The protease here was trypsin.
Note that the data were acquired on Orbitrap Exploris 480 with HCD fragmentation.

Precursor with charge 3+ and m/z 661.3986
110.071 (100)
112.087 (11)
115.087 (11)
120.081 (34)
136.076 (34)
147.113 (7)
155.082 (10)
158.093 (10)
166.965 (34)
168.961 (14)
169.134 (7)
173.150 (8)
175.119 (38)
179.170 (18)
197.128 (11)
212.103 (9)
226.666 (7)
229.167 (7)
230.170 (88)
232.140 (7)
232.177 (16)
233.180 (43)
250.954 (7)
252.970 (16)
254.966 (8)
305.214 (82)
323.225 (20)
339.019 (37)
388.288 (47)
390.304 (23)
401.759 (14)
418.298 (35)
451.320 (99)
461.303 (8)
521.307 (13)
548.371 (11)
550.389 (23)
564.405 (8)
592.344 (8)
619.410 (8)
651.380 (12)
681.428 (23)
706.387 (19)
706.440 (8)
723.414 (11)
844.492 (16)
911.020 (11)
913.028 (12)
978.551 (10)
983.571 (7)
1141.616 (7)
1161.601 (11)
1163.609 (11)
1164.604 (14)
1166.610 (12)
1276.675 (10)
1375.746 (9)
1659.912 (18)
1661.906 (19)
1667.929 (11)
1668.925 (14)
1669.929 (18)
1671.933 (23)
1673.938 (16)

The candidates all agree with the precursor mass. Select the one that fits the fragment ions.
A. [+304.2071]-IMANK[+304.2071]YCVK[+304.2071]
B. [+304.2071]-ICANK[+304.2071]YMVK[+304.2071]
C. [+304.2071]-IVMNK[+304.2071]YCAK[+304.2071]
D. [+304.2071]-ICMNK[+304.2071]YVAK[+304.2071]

Pick B, [+304.2071]-ICANK[+304.2071]YMVK[+304.2071]. Count the b and y ions that match: 3 for A, 9 for B, 2 for C and 3 for D.

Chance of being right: 99%
Peak annotations: y1 at 451.320; y2 at 550.389; y3 at 681.428; y4 at 844.492; b1 at 418.298; b2 at 521.307; b3 at 592.344; b4 at 706.387; b6++ at 651.380; a1 at 390.304; immonium Y at 136.076; cleaved tag at 305.214